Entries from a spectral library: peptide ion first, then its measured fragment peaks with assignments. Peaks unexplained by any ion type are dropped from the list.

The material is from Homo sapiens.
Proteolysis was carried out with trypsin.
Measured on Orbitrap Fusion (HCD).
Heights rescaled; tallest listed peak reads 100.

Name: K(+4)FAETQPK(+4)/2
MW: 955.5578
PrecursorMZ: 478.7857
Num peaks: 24
120.081 16 Imm-F
133.127 100 y1-H2O
151.138 9 y1
201.087 6 internal AE
219.113 7 internal FA
230.113 10 internal TQ
230.180 18 y2-H2O
248.190 81 y2
262.186 6 b2-H2O
280.196 6 b2
302.135 5 internal AET
348.154 9 internal FAE
358.241 7 y3-H2O
359.223 13 y3-NH3
430.194 6 internal AETQ
449.200 8 internal FAET
470.272 20 p-NH3 2+
563.315 4 b5-H2O
606.340 16 y5
677.377 97 y6
691.365 5 b6-H2O
709.378 12 b6
806.439 5 b7
824.445 97 y7
Match probability: 0.99

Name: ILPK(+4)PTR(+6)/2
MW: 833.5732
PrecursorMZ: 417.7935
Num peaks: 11
181.139 17 y1
199.181 32 a2
227.176 5 b2
230.180 15 internal PK(+4)
304.709 24 y5 2+
361.251 5 y6 2+
362.213 8 y3-NH3
379.239 67 y3
511.357 11 y4
591.387 5 y5-NH3
608.413 100 y5
Match probability: 0.99

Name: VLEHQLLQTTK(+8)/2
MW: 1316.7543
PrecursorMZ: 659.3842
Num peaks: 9
137.116 52 y1-H2O
155.127 79 y1
185.165 97 a2
213.159 63 b2
357.219 56 y3
488.786 100 y8 2+
711.452 60 y6
839.495 58 y7
976.564 79 y8
Match probability: 0.99

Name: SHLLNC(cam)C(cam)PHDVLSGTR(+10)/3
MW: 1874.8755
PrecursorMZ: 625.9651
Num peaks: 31
133.043 7 Imm-C(cam)
185.127 6 y1
197.103 14 a2
199.180 7 internal LL-CO
207.088 5 b2-H2O
225.098 100 b2
227.176 5 internal LL
251.151 5 internal HL
275.082 5 internal NC(cam)
320.172 5 b3-H2O
338.182 36 b3
388.164 6 internal LNC(cam)
430.229 8 y4
447.740 4 y8 2+
496.268 10 y9 2+
543.314 13 y5
576.279 6 y10 2+
617.755 4 b10 2+
642.380 21 y6
656.300 11 y11 2+
713.318 14 y12 2+
713.820 21 y12 2+ iso1
757.403 25 y7
769.858 25 y13 2+
770.361 28 y13 2+ iso1
826.400 20 y14 2+
826.905 25 y14 2+ iso1
894.464 11 y8
991.519 57 y9
1151.559 11 y10
1311.583 7 y11
Match probability: 0.99

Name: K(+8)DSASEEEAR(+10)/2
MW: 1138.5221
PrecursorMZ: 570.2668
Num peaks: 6
256.165 34 y2
561.265 47 p-H2O 2+
730.323 37 y6
801.358 28 y7
888.392 74 y8
1003.422 100 y9
Match probability: 0.99